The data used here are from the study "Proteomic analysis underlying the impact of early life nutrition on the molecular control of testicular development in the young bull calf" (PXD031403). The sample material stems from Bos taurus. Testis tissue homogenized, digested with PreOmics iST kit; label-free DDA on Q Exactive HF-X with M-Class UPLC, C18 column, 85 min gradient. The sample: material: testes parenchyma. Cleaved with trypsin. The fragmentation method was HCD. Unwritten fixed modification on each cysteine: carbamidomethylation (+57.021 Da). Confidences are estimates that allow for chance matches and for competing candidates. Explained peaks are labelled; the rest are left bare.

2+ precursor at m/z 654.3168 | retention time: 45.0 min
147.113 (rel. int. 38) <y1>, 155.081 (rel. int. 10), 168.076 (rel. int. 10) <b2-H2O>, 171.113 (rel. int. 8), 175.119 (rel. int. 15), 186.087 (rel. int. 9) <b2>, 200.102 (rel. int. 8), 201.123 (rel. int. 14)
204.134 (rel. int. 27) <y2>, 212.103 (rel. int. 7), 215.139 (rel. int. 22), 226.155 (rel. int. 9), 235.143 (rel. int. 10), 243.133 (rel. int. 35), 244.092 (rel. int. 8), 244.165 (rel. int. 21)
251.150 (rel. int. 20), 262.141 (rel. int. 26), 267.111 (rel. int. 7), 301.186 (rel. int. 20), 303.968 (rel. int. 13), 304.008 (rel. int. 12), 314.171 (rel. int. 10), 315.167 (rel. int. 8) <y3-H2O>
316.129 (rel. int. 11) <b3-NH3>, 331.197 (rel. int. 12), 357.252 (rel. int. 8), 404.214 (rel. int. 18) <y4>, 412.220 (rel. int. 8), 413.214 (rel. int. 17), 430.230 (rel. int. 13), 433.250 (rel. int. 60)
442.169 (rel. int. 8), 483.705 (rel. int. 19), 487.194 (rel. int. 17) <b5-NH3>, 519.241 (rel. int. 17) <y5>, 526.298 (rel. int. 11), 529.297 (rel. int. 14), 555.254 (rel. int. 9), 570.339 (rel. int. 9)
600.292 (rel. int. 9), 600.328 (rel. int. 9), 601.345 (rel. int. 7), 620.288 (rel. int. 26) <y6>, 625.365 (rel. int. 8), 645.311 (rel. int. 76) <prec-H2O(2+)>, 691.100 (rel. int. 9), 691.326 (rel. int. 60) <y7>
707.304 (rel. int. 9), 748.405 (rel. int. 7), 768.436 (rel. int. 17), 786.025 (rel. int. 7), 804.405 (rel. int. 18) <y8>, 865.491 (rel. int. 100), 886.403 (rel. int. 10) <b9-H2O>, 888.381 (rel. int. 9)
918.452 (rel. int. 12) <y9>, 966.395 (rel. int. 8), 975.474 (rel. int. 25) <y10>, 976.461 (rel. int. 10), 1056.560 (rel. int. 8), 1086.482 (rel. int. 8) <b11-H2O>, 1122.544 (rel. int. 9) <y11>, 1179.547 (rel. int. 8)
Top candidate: QGFGNIATN(deam)AEGK
Chance of being right: 0.99
Not ruled out: none found
Mods: deamidation on N9; Calculated mass: 1306.6153 Da; Error: +2.8 ppm; Intensity explained: 37%; From protein: Fibrinogen beta chain (FGB, P02676); Location: 278-290; Organism: Bos taurus; Observed mass: 1306.619 Da; Residues whose order the peaks leave open: Q1-G2, A10-E11